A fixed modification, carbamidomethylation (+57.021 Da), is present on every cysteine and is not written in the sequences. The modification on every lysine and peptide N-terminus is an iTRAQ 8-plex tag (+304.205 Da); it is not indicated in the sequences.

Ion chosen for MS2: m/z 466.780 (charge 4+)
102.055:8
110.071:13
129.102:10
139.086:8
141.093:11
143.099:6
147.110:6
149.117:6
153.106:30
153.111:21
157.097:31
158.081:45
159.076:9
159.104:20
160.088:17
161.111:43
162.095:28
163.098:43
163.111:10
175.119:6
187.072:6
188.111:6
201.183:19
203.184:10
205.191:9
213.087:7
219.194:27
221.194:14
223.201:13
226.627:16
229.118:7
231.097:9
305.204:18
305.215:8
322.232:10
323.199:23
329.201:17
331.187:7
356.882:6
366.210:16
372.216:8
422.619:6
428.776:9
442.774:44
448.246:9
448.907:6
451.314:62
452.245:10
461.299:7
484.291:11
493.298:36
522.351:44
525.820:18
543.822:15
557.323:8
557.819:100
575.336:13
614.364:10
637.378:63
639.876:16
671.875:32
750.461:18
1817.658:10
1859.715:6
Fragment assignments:
b4++	557.82
y3	637.38
y1	451.31
b2++	442.77
y2	522.35
b3++	493.30
b6++	671.88
y4	750.46
b3-H2O++	484.29
b1	452.25
b5++	614.36
imm(E)	102.06
tag ion	305.22
Interpretation: M[Oxidation]KTEIDAK
Posterior probability: 0.99
Modifications: oxidation on M1; Formula: C60[13C]21H142N19[15N]3O24S; Calculated monoisotopic mass: 1863.0904 Da

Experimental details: Taxonomy: Phaeodactylum tricornutum. The sample: material: cells; fraction: fraction 4. Analysis was carried out on LTQ Orbitrap Velos.